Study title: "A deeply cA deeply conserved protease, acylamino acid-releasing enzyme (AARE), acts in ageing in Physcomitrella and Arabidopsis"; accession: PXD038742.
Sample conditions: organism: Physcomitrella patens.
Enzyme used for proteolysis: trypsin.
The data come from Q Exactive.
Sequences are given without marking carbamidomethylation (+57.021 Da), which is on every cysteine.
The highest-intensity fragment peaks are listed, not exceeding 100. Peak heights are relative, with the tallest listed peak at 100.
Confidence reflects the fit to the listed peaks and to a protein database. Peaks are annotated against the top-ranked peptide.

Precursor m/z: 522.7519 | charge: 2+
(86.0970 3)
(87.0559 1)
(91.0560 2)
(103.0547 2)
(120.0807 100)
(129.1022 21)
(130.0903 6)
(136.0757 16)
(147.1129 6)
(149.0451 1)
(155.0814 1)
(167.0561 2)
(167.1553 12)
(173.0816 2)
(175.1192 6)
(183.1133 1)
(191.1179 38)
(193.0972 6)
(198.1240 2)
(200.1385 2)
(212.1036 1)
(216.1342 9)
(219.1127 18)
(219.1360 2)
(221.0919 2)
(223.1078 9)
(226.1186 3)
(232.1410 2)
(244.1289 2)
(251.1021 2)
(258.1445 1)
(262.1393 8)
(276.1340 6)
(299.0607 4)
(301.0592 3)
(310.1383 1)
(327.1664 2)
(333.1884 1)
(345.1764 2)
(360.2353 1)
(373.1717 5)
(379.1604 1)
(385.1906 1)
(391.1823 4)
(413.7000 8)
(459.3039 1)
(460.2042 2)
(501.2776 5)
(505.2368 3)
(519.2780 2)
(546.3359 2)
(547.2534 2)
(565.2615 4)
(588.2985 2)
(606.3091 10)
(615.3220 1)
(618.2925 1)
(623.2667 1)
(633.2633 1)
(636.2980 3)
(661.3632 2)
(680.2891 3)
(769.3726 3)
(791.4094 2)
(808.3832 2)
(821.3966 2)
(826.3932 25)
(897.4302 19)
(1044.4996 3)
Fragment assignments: y1 +K 147.1129 | y2 +D 262.1393 | y3 +E 391.1823 | y4 +K 519.2780 | y5 +S 606.3091 | y6 +Y 769.3726 | y6++ 385.1906 | y7 +G 826.3932 | y7++ 413.7000 | y8 +A 897.4302 | b2 +FA 219.1127 | b3 +G 276.1340 | y1-H2O 129.1022 | y2-H2O 244.1289 | y3-H2O 373.1717 | y5-H2O 588.2985 | y7-H2O 808.3832 | a2 191.1179 | p 1044.4996 | internal GY-CO 193.0972 | internal SK-H2O 198.1240 | internal SK 216.1342 | internal GY 221.0919 | internal YS-CO 223.1078 | internal YS 251.1021 | internal KE 258.1445 | internal SKE-H2O 327.1664 | internal SKE 345.1764 | internal AGYS 379.1604 | internal SKED 460.2042 | immonium F 120.0807 | immonium Y 136.0757
Candidate peptides:
  FAGYSKEDK, probability 99%
Mods: none; Formula: C47H69N11O16; Backbone bonds with an ion: 8 of 8; Observed mass: 1043.489 Da; Stretches of unproven order: none